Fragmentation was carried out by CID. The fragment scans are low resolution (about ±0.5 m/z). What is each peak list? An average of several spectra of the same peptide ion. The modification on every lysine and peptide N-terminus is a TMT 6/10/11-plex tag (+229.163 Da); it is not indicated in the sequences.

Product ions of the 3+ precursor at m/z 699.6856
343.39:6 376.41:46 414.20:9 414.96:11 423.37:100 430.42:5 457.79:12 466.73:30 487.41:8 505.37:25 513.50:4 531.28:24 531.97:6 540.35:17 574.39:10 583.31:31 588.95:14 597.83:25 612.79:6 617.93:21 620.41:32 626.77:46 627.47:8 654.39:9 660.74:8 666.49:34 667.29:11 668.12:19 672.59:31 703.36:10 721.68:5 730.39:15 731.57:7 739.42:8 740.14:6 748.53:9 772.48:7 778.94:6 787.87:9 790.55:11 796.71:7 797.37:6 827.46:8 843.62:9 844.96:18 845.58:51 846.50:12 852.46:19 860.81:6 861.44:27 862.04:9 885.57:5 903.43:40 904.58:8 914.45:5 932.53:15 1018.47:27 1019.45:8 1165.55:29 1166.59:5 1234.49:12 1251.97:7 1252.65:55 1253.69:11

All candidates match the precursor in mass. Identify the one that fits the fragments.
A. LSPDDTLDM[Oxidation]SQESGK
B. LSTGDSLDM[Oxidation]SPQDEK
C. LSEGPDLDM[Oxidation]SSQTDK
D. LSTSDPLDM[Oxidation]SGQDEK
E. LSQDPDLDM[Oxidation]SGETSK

Pick B, LSTGDSLDM[Oxidation]SPQDEK. How many b and y ions match? 4 for A, 20 for B, 3 for C, 9 for D and 4 for E.

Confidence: 99%
Peaks accounted for:
376.41 y1
505.37 y2
620.41 y3
748.53 y4
845.58 y5
423.37 y5++
932.53 y6
466.73 y6++
540.35 y7++
597.83 y8++
654.39 y9++
343.39 b1
430.42 b2
531.28 b3
703.36 b5
790.55 b6
903.43 b7
1018.47 b8
1165.55 b9
583.31 b9++
1252.65 b10
626.77 b10++
739.42 b12++
861.44 b14++
487.41 y2-H2O
827.46 y5-H2O
914.45 y6-H2O
588.95 y8-H2O++
513.50 b3-H2O
772.48 b6-H2O
885.57 b7-H2O
574.39 b9-H2O++
617.93 b10-H2O++
666.49 b11-H2O++
787.87 b13-H2O++
852.46 b14-H2O++
730.39 y4-H2O or b12-H2O++
846.50 y5 isotope
904.58 b7 isotope
1019.45 b8 isotope
1166.59 b9 isotope
1253.69 b10 isotope